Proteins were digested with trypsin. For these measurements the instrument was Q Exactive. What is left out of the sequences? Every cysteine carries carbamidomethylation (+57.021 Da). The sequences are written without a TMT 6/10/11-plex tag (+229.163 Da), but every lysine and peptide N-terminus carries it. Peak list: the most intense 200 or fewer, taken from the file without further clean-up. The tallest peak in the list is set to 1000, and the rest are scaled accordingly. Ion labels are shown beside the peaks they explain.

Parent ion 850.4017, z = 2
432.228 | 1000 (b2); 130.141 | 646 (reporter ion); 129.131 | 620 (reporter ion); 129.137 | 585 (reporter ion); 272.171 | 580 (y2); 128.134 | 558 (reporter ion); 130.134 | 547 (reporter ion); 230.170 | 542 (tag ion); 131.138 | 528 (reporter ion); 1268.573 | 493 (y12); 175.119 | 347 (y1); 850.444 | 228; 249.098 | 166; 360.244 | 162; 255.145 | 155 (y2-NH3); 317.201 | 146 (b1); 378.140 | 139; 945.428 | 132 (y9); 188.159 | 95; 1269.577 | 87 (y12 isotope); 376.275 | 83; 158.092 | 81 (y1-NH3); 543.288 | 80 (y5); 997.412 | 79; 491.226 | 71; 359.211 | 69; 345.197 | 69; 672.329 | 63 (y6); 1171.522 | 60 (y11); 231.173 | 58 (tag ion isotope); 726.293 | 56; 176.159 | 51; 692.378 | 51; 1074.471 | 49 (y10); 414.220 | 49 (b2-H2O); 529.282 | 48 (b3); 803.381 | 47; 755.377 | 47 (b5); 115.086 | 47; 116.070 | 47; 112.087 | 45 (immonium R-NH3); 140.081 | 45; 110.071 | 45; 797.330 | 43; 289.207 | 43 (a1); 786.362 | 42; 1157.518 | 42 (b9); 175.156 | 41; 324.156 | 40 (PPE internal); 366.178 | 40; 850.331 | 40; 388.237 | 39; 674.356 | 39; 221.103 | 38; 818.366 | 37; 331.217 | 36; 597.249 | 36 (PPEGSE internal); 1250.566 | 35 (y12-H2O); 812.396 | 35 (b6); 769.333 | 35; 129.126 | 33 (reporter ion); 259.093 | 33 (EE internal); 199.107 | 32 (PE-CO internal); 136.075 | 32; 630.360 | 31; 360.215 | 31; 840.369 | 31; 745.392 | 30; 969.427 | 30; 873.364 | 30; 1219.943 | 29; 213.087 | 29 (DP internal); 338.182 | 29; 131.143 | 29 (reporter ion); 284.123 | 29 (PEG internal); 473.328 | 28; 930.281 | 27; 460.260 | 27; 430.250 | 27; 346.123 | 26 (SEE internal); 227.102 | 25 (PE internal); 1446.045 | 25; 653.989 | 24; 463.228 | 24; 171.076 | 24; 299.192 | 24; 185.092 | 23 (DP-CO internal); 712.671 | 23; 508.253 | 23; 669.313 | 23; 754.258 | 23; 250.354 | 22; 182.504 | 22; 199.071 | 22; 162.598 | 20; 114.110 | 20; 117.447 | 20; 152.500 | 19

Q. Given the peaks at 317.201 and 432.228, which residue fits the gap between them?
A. The residue matching the gap of 115.027 is aspartate (D), residue mass 115.027.

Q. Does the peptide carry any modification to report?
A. Negative.

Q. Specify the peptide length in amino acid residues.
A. Residue count: 14.

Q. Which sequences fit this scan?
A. {"SDPPEGSEEAAEPR": "99%"}